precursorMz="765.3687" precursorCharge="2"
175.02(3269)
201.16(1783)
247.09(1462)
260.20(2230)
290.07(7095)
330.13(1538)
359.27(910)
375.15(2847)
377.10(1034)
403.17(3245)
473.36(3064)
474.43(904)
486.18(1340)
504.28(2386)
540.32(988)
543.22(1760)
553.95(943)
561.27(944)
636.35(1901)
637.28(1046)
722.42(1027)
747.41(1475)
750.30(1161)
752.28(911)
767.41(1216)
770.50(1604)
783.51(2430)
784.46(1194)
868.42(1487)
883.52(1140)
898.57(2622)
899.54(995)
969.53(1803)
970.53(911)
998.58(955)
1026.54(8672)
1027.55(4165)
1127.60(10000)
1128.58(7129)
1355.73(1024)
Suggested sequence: [Carbamyl]-MDITGADFYNVLK (prob. 90%)
Modified residues: carbamylation on the N-terminus | Chemical formula: C68H104N16O22S | Calculated monoisotopic mass: 1528.7232 Da | Precursor mass error: -0.2 ppm | Cleavages seen: 11 of 12 | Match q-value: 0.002 | Measured neutral mass: 1528.723 Da | Residues whose order the peaks leave open: L12-K13
Interpreted peaks: 260.20 y2; 359.27 y3; 473.36 y4; 636.35 y5; 783.51 y6; 898.57 y7; 969.53 y8; 1026.54 y9; 1127.60 y10; 1355.73 y12; 175.02 b1; 290.07 b2; 403.17 b3; 504.28 b4; 561.27 b5; 747.41 b7; 486.18 b4-H2O; 543.22 b5-H2O; 375.15 a3; 474.43 y4 13C; 637.28 y5 13C; 784.46 y6 13C; 899.54 y7 13C; 970.53 y8 13C; 1027.55 y9 13C; 1128.58 y10 13C

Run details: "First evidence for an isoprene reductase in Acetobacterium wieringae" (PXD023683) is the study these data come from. Conditions of this sample: organism: enrichment culture (Acetobacterium wieringae and Comamonas sp.); material: cells; medium: H2/bicarbonate minimal medium; treatment: no isoprene; time: 10 days. Proteins were cut into peptides with trypsin. The fragmentation method was HCD, and the measurements were made on Orbitrap Fusion Lumos. Fragment m/z values are accurate only to about 0.5.